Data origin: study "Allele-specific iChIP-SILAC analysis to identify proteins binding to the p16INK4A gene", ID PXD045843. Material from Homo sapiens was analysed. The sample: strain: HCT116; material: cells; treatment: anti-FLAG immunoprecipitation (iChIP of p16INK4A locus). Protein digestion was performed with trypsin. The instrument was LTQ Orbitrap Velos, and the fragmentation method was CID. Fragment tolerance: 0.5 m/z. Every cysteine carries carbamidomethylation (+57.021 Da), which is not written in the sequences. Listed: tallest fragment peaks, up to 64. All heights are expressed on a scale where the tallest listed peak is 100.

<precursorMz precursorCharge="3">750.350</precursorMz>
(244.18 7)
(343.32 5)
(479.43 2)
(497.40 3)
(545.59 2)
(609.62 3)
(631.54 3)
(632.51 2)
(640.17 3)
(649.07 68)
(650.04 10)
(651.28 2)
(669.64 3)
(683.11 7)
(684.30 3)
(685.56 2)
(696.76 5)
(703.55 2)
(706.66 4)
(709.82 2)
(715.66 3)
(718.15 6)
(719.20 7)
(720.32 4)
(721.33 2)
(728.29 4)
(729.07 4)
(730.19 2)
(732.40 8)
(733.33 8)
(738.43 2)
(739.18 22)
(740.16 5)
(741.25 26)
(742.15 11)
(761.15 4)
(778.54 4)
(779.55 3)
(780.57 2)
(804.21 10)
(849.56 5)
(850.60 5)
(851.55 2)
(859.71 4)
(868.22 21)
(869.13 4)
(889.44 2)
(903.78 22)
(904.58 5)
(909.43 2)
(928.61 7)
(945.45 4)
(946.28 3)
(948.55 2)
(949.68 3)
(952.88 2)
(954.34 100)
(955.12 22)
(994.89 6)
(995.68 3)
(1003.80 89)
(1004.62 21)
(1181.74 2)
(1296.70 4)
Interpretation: DQVTAQEIFQDNHEDGPTAK(+6) (firm, 99%)
PTMs: a heavy SILAC label on K20; Molecular formula: C88[13C]6H143N27O37; Matched intensity: 46%; Cleavages seen: 8 of 19; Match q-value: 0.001; Observed mass: 2248.028 Da
Interpreted peaks: [(954.34, "y17^2"), (1003.80, "y18^2"), (903.78, "y16^2"), (739.18, "y13^2"), (868.22, "y15^2"), (804.21, "y14^2"), (683.11, "y12^2"), (244.18, "b2"), (343.32, "b3"), (479.43, "y5")]